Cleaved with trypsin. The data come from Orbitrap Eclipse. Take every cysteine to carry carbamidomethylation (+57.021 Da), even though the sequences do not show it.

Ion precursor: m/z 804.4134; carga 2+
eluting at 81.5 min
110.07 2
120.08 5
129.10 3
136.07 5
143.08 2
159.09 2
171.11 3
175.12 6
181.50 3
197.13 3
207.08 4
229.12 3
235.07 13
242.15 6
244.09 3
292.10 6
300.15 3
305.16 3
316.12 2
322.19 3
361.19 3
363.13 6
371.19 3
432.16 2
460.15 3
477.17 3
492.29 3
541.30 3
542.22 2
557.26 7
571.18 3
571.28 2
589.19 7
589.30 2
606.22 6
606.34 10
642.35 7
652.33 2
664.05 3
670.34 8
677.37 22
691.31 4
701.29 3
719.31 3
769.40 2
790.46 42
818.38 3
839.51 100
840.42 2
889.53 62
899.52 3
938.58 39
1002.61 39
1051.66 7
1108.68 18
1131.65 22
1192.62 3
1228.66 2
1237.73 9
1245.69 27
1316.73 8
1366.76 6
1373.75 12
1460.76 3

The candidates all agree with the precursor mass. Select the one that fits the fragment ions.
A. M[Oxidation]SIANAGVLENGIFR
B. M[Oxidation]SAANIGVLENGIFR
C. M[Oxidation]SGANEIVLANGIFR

C
b and y ions matched: 7 for A, 7 for B and 19 for C.

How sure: very strong
Peak labels: 120.08 [immonium F]; 171.11 [int(GI)]; 175.12 [y1+]; 207.08 [a2+]; 235.07 [b2+]; 244.09 [int(NE)]; 292.10 [b3+]; 305.16 [y2-NH3+]; 322.19 [y2+]; 363.13 [b4+]; 460.15 [b5-NH3+]; 477.17 [b5+]; 492.29 [y4+]; 542.22 [b6-CH4SO+]; 589.19 [b6-NH3+]; 606.22 [b6+]; 606.34 [y5+]; 677.37 [y6+]; 691.31 [a7+]; 701.29 [b7-H2O+]; 719.31 [b7+]; 790.46 [y7+]; 818.38 [b8+]; 889.53 [y8+]; 1002.61 [y9+]; 1131.65 [y10+]; 1228.66 [y11-NH3+]; 1245.69 [y11+]; 1316.73 [y12+]; 1373.75 [y13+]